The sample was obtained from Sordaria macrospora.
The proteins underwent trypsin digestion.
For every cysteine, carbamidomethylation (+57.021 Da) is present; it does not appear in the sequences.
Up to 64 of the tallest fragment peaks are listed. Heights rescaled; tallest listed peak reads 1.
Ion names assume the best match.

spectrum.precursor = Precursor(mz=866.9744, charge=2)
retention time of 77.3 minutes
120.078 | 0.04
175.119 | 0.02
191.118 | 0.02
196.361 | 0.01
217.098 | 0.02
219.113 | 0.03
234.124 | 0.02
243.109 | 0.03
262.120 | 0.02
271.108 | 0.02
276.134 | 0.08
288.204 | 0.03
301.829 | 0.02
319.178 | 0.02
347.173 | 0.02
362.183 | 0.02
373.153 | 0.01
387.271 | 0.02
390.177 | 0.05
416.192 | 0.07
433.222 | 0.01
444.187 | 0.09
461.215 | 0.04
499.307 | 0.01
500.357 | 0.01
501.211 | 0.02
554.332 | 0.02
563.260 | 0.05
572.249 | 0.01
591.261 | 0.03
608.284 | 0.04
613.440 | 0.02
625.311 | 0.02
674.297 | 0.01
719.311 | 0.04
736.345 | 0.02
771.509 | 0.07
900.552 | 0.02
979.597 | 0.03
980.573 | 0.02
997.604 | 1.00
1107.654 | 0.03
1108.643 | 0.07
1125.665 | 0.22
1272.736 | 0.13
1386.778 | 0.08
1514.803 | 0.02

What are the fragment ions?
175.119 y1 | 191.118 a2 | 219.113 b2 | 234.124 int NF-CO | 243.109 int GAN | 262.120 int NF | 276.134 b3 | 288.204 y2 | 319.178 a4 | 347.173 b4 | 387.271 y3 | 390.177 int NFQ | 433.222 a5 | 444.187 b5-NH3 | 461.215 b5 | 499.307 y9^2 | 500.357 y4 | 554.332 y10-H2O^2 | 591.261 b6-NH3 | 608.284 b6 | 613.440 y5 | 719.311 b7-NH3 | 736.345 b7 | 771.509 y7 | 900.552 y8 | 979.597 y9-H2O | 980.573 y9-NH3 | 997.604 y9 | 1107.654 y10-H2O | 1108.643 y10-NH3 | 1125.665 y10 | 1272.736 y11 | 1386.778 y12

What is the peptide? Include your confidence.
FAGANFQPEGTLLVLR
Reliability: 99%

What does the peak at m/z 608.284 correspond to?
m/z 608.284 is assigned as b6, that is, the first 6 residues (FAGANF), charge 1+.

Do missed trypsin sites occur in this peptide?
No missed sites.

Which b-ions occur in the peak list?
b2, b3, b4, b5, b6 and b7.

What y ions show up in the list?
y1, y2, y3, y4, y5, y7, y8, y9, y10, y11 and y12.